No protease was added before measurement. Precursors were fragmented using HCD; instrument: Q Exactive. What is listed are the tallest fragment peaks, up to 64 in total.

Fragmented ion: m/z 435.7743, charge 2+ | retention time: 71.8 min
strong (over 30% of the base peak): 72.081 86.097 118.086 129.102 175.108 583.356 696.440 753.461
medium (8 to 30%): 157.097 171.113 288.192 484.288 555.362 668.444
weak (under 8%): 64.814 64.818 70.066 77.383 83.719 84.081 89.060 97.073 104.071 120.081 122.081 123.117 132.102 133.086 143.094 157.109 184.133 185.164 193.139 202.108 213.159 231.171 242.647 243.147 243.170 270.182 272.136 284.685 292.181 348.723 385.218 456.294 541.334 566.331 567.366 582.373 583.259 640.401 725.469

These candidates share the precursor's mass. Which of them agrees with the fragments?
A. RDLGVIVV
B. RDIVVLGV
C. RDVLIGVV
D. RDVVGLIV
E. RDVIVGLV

Option: B; peptide: RDIVVLGV.

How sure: near certain, 98%
Fragment ions: 72.08 V immonium, 86.10 L/I immonium, 118.09 y1, 157.10 y2-H2O, 171.11 int. LG, 175.11 y2, 185.16 int. IV-CO, 213.16 int. IV, 242.65 b4 2+, 270.18 y3-H2O, 272.14 b2, 288.19 y3, 292.18 b5 2+, 348.72 b6 2+, 385.22 b3, 456.29 a4, 484.29 b4, 555.36 a5, 566.33 b5-NH3, 583.36 b5, 668.44 a6, 696.44 b6, 725.47 a7, 753.46 b7